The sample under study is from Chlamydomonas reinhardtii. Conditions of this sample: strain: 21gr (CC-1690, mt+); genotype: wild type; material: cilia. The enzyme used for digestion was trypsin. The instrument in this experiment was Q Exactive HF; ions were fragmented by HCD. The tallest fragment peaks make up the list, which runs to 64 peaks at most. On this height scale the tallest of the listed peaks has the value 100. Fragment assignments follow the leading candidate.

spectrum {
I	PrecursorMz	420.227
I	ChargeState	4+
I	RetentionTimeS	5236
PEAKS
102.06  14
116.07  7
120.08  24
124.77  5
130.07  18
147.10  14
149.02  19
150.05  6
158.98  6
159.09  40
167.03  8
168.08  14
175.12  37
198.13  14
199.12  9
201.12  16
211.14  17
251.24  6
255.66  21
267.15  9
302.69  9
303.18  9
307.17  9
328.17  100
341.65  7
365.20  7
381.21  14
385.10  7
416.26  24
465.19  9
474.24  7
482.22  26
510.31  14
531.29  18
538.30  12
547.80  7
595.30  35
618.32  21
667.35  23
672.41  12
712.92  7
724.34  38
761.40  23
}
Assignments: E immonium at 102.06, W immonium at 159.09, y_1+ at 175.12, b_5++ at 267.15, y_2+ at 303.18, b_3+ at 365.20, b_7++ at 381.21, y_3+ at 416.26, b_8++ at 474.24, y_4+ at 531.29, y_5+ at 618.32, b_7+ at 761.40
Rank 1: AHRPAVEWLSDLQR
Chance of being right: 0.99
Close rivals: none found
Molecular formula: C74H116N24O21; Calculated monoisotopic mass: 1676.8747 Da; Backbone bonds with an ion: 9 of 13; Protein: Flagellar associated protein (CHLRE_03g171900v5, A0A2K3DX53); Position in protein: 9-22; Residues whose order the peaks leave open: A1-R3, P4-A5, V6-E7